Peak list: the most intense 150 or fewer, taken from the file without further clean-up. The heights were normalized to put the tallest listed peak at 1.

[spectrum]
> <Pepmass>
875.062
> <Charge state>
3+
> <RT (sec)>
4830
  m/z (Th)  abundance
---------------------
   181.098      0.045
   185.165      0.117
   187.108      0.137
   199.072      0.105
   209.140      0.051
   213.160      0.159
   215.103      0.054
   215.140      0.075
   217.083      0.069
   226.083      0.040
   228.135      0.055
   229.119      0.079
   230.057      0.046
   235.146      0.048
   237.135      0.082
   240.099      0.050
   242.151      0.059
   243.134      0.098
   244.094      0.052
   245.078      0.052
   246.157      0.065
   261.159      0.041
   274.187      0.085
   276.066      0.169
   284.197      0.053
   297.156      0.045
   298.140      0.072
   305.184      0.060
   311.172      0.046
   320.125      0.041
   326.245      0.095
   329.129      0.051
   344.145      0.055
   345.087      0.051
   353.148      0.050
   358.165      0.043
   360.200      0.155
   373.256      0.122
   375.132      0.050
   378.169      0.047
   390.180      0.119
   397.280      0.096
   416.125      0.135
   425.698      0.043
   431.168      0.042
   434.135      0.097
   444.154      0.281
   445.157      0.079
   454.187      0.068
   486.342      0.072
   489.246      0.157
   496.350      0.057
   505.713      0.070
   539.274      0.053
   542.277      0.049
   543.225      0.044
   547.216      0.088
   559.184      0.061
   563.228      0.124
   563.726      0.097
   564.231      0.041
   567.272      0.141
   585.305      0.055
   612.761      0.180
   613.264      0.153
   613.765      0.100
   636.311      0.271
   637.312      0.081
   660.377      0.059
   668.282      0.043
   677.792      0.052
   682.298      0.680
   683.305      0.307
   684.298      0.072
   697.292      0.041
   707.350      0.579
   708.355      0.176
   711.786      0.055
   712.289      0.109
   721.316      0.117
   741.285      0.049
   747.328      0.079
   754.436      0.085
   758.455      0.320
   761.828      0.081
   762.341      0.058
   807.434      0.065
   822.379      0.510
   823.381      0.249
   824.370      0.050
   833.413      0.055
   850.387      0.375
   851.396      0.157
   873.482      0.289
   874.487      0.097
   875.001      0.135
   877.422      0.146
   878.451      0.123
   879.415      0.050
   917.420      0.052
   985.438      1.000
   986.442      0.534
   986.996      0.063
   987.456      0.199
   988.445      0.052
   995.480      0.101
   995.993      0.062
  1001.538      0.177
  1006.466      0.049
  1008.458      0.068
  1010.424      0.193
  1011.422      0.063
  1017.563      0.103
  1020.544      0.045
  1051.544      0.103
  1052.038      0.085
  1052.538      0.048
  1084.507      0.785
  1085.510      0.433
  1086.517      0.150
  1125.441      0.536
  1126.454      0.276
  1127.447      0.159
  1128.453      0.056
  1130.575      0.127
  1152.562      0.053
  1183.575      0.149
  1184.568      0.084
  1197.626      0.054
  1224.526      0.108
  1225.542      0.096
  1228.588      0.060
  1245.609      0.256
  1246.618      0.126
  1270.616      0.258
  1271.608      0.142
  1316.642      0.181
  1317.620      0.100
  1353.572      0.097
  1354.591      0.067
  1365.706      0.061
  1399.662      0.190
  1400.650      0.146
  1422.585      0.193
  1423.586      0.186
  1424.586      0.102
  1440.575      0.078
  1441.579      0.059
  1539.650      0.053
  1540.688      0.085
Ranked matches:
- HVGC(cam)IDPAC(cam)DVESVVYDAFENAR (99%)
Modified residues: carbamidomethylation on C4 and carbamidomethylation on C9
Matched intensity: 62%
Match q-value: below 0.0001
Precursor neutral mass: 2622.164 Da
Residues whose order the peaks leave open: H1-V2, G3-C4, A22-R23
Peak labels:
  246.16 y2
  360.20 y3
  489.25 y4
  636.31 y5
  707.35 y6
  822.38 y7
  985.44 y8
  1084.51 y9
  1183.58 y10
  1270.62 y11
  1399.66 y12
  237.14 b2
  454.19 b4
  567.27 b5
  682.30 b6
  390.18 b7^2
  850.39 b8
  425.70 b8^2
  1010.42 b9
  505.71 b9^2
  1125.44 b10
  563.23 b10^2
  1224.53 b11
  612.76 b11^2
  1353.57 b12
  1440.58 b13
  1539.65 b14
  668.28 b12-H2O^2
  1422.59 b13-H2O
  711.79 b13-H2O^2
  209.14 a2
  539.27 a5
  187.11 internal SV
  199.07 internal ES-H2O
  215.10 internal DV
  217.08 internal ES
  226.08 internal EN-H2O
  229.12 internal ID
  244.09 internal EN
  276.07 internal C(cam)D
  329.13 internal PAC(cam)
  344.15 internal DVE
  375.13 internal C(cam)DV
  378.17 internal VYD
  444.15 internal DPAC(cam)
  543.23 internal PAC(cam)DV
  445.16 internal DPAC(cam) isotope
  563.73 b10^2 isotope
  564.23 b10^2 2nd isotope
  613.26 b11^2 isotope
  613.77 b11^2 2nd isotope
  637.31 y5 isotope
  683.31 b6 isotope
  708.36 y6 isotope
  823.38 y7 isotope
  851.40 b8 isotope
  986.44 y8 isotope
  1011.42 b9 isotope
  1085.51 y9 isotope
  1086.52 y9 2nd isotope
  1126.45 b10 isotope
  1184.57 y10 isotope
  1423.59 b13-H2O isotope
  1424.59 b13-H2O 2nd isotope
  1441.58 b13 isotope

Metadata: For digestion, trypsin was used. Fragmentation = HCD.